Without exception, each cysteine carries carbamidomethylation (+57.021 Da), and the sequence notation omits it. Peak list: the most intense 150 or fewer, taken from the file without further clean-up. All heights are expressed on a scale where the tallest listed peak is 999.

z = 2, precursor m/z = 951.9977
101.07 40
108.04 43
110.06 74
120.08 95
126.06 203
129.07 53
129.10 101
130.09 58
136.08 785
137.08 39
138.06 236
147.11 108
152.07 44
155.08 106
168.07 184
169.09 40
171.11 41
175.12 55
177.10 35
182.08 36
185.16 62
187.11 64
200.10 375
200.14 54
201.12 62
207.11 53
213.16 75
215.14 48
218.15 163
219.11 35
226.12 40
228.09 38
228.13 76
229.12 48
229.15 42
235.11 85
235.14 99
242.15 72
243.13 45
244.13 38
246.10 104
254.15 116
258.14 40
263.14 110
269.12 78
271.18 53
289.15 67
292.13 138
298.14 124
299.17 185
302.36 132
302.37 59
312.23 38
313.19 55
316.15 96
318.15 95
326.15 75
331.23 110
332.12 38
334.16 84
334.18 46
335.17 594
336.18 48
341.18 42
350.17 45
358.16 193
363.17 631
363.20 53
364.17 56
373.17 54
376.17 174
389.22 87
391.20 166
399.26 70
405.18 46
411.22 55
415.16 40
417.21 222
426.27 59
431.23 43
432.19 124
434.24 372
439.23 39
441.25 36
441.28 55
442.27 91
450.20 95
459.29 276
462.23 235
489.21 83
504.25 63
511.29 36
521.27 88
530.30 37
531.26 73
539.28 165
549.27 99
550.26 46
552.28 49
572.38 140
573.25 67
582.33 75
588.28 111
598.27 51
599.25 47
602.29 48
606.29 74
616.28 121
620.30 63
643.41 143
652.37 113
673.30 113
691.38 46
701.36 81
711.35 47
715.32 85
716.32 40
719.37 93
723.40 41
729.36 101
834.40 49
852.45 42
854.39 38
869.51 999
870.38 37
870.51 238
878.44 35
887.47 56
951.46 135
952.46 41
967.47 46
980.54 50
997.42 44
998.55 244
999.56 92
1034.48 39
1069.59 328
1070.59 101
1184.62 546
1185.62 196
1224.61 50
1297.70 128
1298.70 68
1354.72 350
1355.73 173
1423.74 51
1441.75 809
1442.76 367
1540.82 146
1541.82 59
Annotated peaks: {"147.11": "y1 +K", "218.15": "y2 +A", "331.23": "y3 +I", "459.29": "y4 +Q", "572.38": "y5 +I", "643.41": "y6 +A", "869.51": "y8 +PE", "998.55": "y9 +E", "1069.59": "y10 +A", "1184.62": "y11 +D", "1297.70": "y12 +L", "1354.72": "y13 +G", "1441.75": "y14 +S", "1540.82": "y15 +V", "852.45": "y16^2+ +Y", "129.07": "b2 +AG", "200.10": "b3 +A", "363.17": "b4 +Y", "462.23": "b5 +V", "549.27": "b6 +S", "606.29": "b7 +G", "719.37": "b8 +L", "834.40": "b9 +D", "1034.48": "b11 +AE", "129.10": "y1-H2O", "130.09": "y1-NH3", "200.14": "y2-H2O", "201.12": "y2-NH3", "441.28": "y4-H2O", "442.27": "y4-NH3", "980.54": "y9-H2O", "1423.74": "y14-H2O", "531.26": "b6-H2O", "588.28": "b7-H2O", "701.36": "b8-H2O", "101.07": "a2", "335.17": "a4", "434.24": "a5", "521.27": "a6", "691.38": "a8", "171.11": "internal GL", "187.11": "internal VS", "207.11": "internal AY-CO", "226.12": "internal VSG-H2O", "229.12": "internal LD", "235.11": "internal AY", "235.14": "internal YV-CO", "242.15": "internal IQ", "244.13": "internal VSG", "258.14": "internal SGL", "263.14": "internal YV", "292.13": "internal GAY", "298.14": "internal AEP", "313.19": "internal AIQ", "334.18": "internal AYV", "350.17": "internal YVS", "373.17": "internal SGLD", "391.20": "internal GAYV", "411.22": "internal PEAI", "426.27": "internal AIQI", "539.28": "internal PEAIQ", "652.37": "internal PEAIQI", "136.08": "imm. Y", "137.08": "imm. Y iso1", "336.18": "a4 iso1", "364.17": "b4 iso1", "870.51": "y8 iso1", "999.56": "y9 iso1", "1070.59": "y10 iso1", "1185.62": "y11 iso1", "1298.70": "y12 iso1", "1355.73": "y13 iso1", "1442.76": "y14 iso1", "1541.82": "y15 iso1"}
Possible identities:
1. AGAYVSGLDAEPEAIQIAK, probability 0.99
Modified residues: none
Precursor mass error: +3.9 ppm
Explained intensity: 68%
Bonds covered: 16 of 18
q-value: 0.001
Neutral mass: 1901.981 Da
Stretches of unproven order: A1-G2, P12-E13

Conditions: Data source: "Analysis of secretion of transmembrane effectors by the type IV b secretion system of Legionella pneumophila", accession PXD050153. This sample is of Legionella pneumophila origin. The proteins had been digested by trypsin. Instrument: Q Exactive; fragmentation: HCD.